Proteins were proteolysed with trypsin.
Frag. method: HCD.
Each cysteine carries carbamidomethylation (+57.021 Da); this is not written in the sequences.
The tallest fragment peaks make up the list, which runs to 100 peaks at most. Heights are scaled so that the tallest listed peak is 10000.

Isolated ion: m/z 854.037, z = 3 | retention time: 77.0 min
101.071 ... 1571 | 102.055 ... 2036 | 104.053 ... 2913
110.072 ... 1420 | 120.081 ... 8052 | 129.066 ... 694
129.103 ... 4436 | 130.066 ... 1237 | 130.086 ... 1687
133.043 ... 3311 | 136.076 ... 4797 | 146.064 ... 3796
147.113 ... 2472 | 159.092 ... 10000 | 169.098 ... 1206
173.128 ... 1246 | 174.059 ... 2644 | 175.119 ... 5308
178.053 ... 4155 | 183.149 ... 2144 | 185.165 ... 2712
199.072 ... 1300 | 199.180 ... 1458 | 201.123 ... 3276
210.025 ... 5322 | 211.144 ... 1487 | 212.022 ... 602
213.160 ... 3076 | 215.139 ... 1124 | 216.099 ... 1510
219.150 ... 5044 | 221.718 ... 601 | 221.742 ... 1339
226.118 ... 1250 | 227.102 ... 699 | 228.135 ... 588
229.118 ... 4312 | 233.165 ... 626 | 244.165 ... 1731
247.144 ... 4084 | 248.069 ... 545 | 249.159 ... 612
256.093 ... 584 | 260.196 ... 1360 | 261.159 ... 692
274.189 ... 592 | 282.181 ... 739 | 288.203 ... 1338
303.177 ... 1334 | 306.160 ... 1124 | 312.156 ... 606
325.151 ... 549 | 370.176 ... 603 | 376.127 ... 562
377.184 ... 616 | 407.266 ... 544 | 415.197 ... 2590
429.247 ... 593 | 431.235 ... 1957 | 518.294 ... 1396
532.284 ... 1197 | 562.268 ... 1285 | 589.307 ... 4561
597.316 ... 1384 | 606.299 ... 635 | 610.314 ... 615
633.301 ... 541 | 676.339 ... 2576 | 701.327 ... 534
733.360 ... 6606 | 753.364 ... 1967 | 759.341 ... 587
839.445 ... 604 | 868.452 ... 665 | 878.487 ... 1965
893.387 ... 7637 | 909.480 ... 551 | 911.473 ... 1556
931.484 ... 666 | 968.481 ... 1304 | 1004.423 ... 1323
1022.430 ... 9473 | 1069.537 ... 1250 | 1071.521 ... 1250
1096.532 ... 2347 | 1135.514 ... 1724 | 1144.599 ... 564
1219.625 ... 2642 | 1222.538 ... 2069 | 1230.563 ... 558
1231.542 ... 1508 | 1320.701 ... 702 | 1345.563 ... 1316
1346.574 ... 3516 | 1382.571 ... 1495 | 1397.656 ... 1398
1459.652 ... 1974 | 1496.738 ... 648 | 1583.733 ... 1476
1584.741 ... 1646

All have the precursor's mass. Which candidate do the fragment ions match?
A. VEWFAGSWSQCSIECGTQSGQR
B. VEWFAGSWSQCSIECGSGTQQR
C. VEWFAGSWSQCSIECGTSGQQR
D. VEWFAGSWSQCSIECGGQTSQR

The answer is B, VEWFAGSWSQCSIECGSGTQQR.

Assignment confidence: high
Interpreted peaks: {"imm Q": 101.07, "imm E": 102.06, "imm F": 120.08, "imm C(cam)": 133.04, "imm W": 159.09, "y1": 175.12, "a2": 201.12, "int(AGS)": 216.10, "b2": 229.12, "y2": 303.18, "int(SQC)": 376.13, "b3": 415.20, "y3": 431.24, "y4": 532.28, "b4": 562.27, "y5": 589.31, "b5": 633.30, "y6": 676.34, "y7": 733.36, "b7-H2O": 759.34, "y8": 893.39, "y9-H2O": 1004.42, "y9": 1022.43, "y10": 1135.51, "y11": 1222.54, "y12": 1382.57}